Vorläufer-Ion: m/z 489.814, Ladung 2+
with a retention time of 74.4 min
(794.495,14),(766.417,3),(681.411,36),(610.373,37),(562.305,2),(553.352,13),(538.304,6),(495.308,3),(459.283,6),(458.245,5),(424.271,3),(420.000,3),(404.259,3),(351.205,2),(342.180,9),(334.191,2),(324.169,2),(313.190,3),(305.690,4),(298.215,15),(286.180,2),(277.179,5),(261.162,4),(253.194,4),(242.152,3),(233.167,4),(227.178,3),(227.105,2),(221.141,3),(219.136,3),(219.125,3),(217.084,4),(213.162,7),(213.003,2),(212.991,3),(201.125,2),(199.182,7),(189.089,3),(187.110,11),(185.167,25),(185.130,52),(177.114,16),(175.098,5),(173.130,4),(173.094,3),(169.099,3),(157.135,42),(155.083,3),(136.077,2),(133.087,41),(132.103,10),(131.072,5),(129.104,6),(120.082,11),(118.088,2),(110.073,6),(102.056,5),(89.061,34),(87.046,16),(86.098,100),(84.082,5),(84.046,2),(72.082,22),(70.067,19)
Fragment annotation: 187.110 y2 +PA | 553.352 y5 +PLR | 277.179 y5^2+ | 610.373 y6 +G | 305.690 y6^2+ | 681.411 y7 +A | 794.495 y8 +L | 185.130 b2 +AL | 298.215 b3 +L | 169.099 y2-H2O | 157.135 a2 | 155.083 int GP | 199.182 int LL-CO | 227.178 int LL | 242.152 int LAG | 424.271 int GPLR | 70.067 immonium P | 86.098 immonium L/I
Peptide candidates:
1. ALLAGPLRPA (prob. 99%)
Modifications: none
Formula: C45H79N13O11
Theoretical neutral mass: 977.6022 Da
Intensity explained: 54%
Bonds covered: 5 of 9
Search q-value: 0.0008
Source protein: Retrotransposon Gag-like protein 8A (RTL8A, Q9BWD3)
Residues: 10-19

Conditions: Taxon: Homo sapiens. The peptides were analyzed without enzymatic digestion. Acquisition details: instrument Q Exactive HF, fragmentation HCD.